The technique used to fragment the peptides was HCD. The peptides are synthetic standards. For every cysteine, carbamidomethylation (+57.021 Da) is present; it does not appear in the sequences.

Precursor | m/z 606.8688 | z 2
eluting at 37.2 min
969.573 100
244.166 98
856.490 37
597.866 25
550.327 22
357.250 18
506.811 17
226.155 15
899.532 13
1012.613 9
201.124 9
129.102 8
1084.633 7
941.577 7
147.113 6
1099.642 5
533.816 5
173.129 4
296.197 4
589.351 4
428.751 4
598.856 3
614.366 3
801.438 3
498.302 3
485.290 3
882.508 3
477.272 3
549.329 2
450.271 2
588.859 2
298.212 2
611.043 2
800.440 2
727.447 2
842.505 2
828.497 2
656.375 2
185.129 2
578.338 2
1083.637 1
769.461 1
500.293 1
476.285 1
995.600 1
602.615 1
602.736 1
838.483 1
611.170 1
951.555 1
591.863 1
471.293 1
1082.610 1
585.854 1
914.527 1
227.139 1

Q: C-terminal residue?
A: Lysine, written K.

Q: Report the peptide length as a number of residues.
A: Residue count: 11.

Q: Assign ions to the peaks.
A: b9 969.573, y2 244.166, b8 856.490, p-H2O(2+) 597.866, y10(2+) 550.327, y3 357.250, y9(2+) 506.811, y2-H2O 226.155, y8 899.532, y9 1012.613, b2 201.124, y1-H2O 129.102, a9 941.577, y1 147.113, y10 1099.642, b10(2+) 533.816, a2 173.129, b3-H2O 296.197, b8(2+) 428.751, b6 614.366, y9-NH3(2+) 498.302, b9(2+) 485.290, y8-NH3 882.508, y8(2+) 450.271, b7 727.447, y7 842.505, a8 828.497, b9-H2O(2+) 476.285, b8-H2O 838.483, b9-H2O 951.555, y2-NH3 227.139

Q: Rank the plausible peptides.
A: LSLGSRLELPK, 99%

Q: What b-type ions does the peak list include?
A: b2, b6, b7, b8, b9 and b10.